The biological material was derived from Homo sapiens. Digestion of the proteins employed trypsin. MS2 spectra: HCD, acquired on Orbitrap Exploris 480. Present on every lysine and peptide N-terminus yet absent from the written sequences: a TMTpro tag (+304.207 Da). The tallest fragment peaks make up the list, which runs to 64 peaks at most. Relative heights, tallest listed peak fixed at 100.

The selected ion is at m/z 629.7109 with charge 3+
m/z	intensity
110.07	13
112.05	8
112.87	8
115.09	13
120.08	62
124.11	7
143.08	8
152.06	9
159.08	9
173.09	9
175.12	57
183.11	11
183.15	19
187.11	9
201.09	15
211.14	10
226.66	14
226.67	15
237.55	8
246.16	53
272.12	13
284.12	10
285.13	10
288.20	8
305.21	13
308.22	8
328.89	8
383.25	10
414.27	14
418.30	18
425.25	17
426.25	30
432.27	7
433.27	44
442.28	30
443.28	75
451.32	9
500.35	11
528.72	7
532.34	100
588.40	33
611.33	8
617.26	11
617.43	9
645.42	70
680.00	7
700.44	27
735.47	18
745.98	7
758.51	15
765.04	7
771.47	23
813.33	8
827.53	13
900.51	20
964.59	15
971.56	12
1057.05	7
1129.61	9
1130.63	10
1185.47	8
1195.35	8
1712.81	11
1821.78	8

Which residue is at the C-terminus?
Arginine (R).

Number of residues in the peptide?
Its length is 15 residues.

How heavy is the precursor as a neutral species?
1886.111 Da; that is (m/z − 1.00728) times 3.

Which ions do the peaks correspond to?
y1 (175.12); y2 (288.20); y4 (500.35); y6 (700.44); y7 (771.47); y8 (900.51); y9 (971.56); y11 (1129.61); b1 (433.27); b2 (532.34); b3 (645.42); b4 (758.51); b5-H2O (827.53); a3 (617.43); int AAE (272.12); whole tag (305.21)

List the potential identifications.
1. QVLLSAAEAAEVILR [99%]

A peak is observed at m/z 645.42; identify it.
m/z 645.42 is assigned as b3, that is, the first 3 residues (QVL), charge 1+.